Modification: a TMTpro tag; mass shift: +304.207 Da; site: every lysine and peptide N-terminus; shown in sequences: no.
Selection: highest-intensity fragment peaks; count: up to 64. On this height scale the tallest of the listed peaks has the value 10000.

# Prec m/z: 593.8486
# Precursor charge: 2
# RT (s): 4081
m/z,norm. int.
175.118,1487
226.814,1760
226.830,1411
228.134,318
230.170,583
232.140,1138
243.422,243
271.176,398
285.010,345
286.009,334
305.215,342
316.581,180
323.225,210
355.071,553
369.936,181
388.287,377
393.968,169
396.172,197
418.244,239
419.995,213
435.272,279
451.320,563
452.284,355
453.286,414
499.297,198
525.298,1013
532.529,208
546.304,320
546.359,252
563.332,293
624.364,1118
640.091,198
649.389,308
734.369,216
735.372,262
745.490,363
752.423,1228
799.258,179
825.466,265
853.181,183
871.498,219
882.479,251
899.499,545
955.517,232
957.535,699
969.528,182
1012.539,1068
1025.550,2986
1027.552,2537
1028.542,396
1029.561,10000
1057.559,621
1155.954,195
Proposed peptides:
  GYVQFLR	99%
Modified residues: only the fixed ones
Theoretical neutral mass: 1185.6831 Da
Share of listed intensity explained: 21%
Protein's organism: Bdellovibrio bacteriovorus
Measured neutral mass: 1185.683 Da
Order not fixed by the main ion series: none
Fragment ions: 175.118 -> y1, 752.423 -> b4, 624.364 -> b3, 525.298 -> b2, 899.499 -> b5, 271.176 -> y2-NH3, 305.215 -> tag ion, 546.304 -> y4-NH3, 563.332 -> y4, 435.272 -> y3, 825.466 -> y6, 882.479 -> b5-NH3, 418.244 -> y3-NH3, 871.498 -> a5

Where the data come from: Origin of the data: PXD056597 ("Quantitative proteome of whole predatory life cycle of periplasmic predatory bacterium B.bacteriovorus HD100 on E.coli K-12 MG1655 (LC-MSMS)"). Organism: Bdellovibrio bacteriovorus HD100. The sample: strain: HD100 and K-12 MG1655; material: cell pellet; genotype: wild type; medium: Ca/HEPES buffer. The proteins had been digested by trypsin. Analysis was carried out on Orbitrap Fusion Lumos.